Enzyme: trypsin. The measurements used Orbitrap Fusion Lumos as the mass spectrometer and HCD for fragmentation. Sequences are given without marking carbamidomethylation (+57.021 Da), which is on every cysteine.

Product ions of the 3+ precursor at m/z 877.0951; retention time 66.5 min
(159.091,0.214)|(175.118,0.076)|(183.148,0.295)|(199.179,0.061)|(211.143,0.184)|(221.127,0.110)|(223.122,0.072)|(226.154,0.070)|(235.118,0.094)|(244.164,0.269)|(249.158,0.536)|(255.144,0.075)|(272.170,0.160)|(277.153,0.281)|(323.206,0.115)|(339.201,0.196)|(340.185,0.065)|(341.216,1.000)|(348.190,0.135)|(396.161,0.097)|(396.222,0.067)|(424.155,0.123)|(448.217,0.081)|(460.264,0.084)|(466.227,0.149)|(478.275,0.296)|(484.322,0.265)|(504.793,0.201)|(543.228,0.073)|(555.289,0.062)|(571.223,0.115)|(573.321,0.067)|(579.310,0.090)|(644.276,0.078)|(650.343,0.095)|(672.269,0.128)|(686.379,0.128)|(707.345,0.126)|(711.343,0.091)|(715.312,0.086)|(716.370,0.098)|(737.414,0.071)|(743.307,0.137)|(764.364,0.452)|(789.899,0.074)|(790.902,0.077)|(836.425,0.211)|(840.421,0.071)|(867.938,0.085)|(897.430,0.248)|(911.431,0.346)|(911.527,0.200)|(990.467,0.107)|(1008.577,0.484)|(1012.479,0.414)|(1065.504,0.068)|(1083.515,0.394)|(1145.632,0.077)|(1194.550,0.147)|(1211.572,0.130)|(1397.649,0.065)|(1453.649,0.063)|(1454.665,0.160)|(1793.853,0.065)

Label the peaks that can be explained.
244.16 y2; 341.22 y3; 478.28 y4; 707.35 y7; 764.36 y8; 911.43 y9; 1012.48 y10; 1083.52 y11; 1211.57 y12; 1397.65 y13; 1454.67 y14; 1793.85 y17; 897.43 y17++; 466.23 b4; 579.31 b5; 650.34 b6; 836.43 b7; 226.15 y2-H2O; 323.21 y3-H2O; 460.26 y4-H2O; 1065.50 y11-H2O; 1194.55 y12-NH3; 448.22 b4-H2O; 183.15 internal PL-CO; 211.14 internal PL; 235.12 internal HP; 249.16 internal YI-CO; 277.15 internal YI; 340.19 internal PLQ[+0.9840]; 348.19 internal YIA; 711.34 internal PLQ[+0.9840]GWQ; 159.09 imm. W

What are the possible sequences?
1. SSKYIAWPLQ[+0.9840]GWQATFGGGDHPPK - 95%

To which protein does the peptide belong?
Glutathione S-transferase class-mu 26 kDa isozyme (P08515, Schistosoma japonicum), residues 195 to 218.

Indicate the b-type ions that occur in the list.
b4, b5, b6 and b7.

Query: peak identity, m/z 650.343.
m/z 650.343 is due to b6, that is, the first 6 residues (SSKYIA), charge 1+.

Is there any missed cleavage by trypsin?
Cleavage did not occur after K3; the total is 1.